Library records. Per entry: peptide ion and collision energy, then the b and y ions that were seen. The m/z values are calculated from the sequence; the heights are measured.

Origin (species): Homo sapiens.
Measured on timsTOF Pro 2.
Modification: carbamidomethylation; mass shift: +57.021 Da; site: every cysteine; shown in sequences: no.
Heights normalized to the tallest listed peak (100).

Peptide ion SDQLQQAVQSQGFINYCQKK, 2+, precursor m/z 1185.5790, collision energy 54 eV
mz=563.297 ab=57 label=y4, mz=572.267 ab=41 label=b5
mz=700.326 ab=27 label=b6, mz=726.360 ab=48 label=y5
mz=840.403 ab=47 label=y6, mz=870.432 ab=100 label=b8
mz=953.487 ab=39 label=y7, mz=998.490 ab=27 label=b9
mz=1085.522 ab=7 label=b10, mz=1157.577 ab=39 label=y9
mz=1372.668 ab=35 label=y11, mz=1599.795 ab=34 label=y13

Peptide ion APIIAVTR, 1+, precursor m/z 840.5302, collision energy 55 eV
mz=276.167 ab=100 label=y2, mz=282.181 ab=78 label=b3
mz=375.235 ab=50 label=y3, mz=395.265 ab=28 label=b4
mz=466.302 ab=94 label=b5, mz=559.356 ab=40 label=y5
mz=565.371 ab=83 label=b6, mz=666.419 ab=62 label=b7
mz=769.493 ab=42 label=y7

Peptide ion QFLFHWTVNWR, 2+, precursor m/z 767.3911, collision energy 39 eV
mz=276.134 ab=58 label=b2, mz=389.218 ab=100 label=b3
mz=475.241 ab=60 label=y3, mz=536.287 ab=30 label=b4
mz=574.310 ab=33 label=y4, mz=673.346 ab=29 label=b5
mz=675.357 ab=73 label=y5, mz=859.425 ab=41 label=b6
mz=861.437 ab=91 label=y6, mz=998.495 ab=37 label=y7
mz=1145.564 ab=41 label=y8, mz=1173.584 ab=37 label=b9

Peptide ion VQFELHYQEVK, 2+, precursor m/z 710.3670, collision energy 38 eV
mz=375.203 ab=67 label=b3, mz=504.245 ab=33 label=b4
mz=666.346 ab=25 label=y5, mz=803.405 ab=77 label=y6
mz=916.489 ab=84 label=y7, mz=917.452 ab=38 label=b7
mz=1045.510 ab=53 label=b8, mz=1045.531 ab=49 label=y8
mz=1192.600 ab=100 label=y9, mz=1320.658 ab=21 label=y10

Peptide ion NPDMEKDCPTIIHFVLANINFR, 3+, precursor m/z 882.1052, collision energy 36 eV
mz=587.213 ab=41 label=b5, mz=615.841 ab=91 label=y10 2+
mz=663.357 ab=100 label=y5, mz=728.925 ab=46 label=y12 2+
mz=734.394 ab=48 label=y6, mz=776.350 ab=78 label=b13 2+
mz=830.335 ab=88 label=b7, mz=899.419 ab=58 label=b15 2+
mz=946.547 ab=75 label=y8, mz=955.961 ab=99 label=b16 2+
mz=1029.551 ab=11 label=y17 2+, mz=1093.615 ab=47 label=y9
mz=1235.598 ab=38 label=b21 2+, mz=1301.550 ab=44 label=b11

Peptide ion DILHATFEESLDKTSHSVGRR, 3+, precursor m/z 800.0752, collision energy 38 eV
mz=479.261 ab=86 label=b4, mz=514.291 ab=71 label=y9 2+
mz=550.298 ab=56 label=b5, mz=651.346 ab=45 label=b6
mz=671.863 ab=74 label=y12 2+, mz=686.325 ab=40 label=b12 2+
mz=736.384 ab=58 label=y13 2+, mz=800.896 ab=58 label=b14 2+
mz=800.906 ab=66 label=y14 2+, mz=874.440 ab=66 label=y15 2+
mz=924.964 ab=65 label=y16 2+, mz=927.457 ab=30 label=b8
mz=960.482 ab=59 label=y17 2+, mz=1029.012 ab=100 label=y18 2+
mz=1034.503 ab=34 label=b19 2+, mz=1085.554 ab=22 label=y19 2+

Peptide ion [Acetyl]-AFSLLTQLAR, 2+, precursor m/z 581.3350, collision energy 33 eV
mz=261.123 ab=86 label=b2, mz=348.155 ab=62 label=b3
mz=461.239 ab=82 label=b4, mz=487.299 ab=92 label=y4
mz=574.324 ab=83 label=b5, mz=588.346 ab=91 label=y5
mz=701.430 ab=100 label=y6, mz=814.515 ab=80 label=y7

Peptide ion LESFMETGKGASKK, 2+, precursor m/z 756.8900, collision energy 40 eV
mz=243.134 ab=100 label=b2, mz=330.166 ab=38 label=b3
mz=477.234 ab=52 label=b4, mz=608.275 ab=40 label=b5
mz=618.393 ab=46 label=y6, mz=675.415 ab=17 label=y7
mz=737.317 ab=33 label=b6, mz=776.462 ab=56 label=y8
mz=905.505 ab=34 label=y9, mz=1036.546 ab=38 label=y10
mz=1183.614 ab=59 label=y11, mz=1270.646 ab=15 label=y12

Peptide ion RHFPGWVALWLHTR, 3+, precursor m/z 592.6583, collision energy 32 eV
mz=413.226 ab=100 label=y3, mz=441.236 ab=95 label=b3
mz=595.310 ab=77 label=b5, mz=712.389 ab=78 label=y5
mz=825.473 ab=62 label=y6, mz=896.510 ab=36 label=y7
mz=951.495 ab=56 label=b8, mz=1064.579 ab=45 label=b9

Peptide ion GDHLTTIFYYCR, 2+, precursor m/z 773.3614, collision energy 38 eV
mz=310.115 ab=100 label=b3, mz=423.199 ab=42 label=b4
mz=498.213 ab=31 label=y3, mz=625.294 ab=7 label=b6
mz=661.276 ab=61 label=y4, mz=808.345 ab=37 label=y5
mz=885.446 ab=45 label=b8, mz=921.429 ab=47 label=y6
mz=1022.476 ab=36 label=y7, mz=1048.510 ab=44 label=b9
mz=1123.524 ab=69 label=y8, mz=1236.608 ab=30 label=y9

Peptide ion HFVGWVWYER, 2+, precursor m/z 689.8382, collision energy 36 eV
mz=285.135 ab=100 label=b2, mz=384.203 ab=57 label=b3
mz=441.224 ab=50 label=b4, mz=627.304 ab=50 label=b5
mz=653.304 ab=44 label=y4, mz=726.372 ab=47 label=b6
mz=752.373 ab=51 label=y5, mz=912.452 ab=32 label=b7
mz=938.452 ab=23 label=y6, mz=995.473 ab=66 label=y7
mz=1094.542 ab=53 label=y8, mz=1204.557 ab=10 label=b9
mz=1241.610 ab=75 label=y9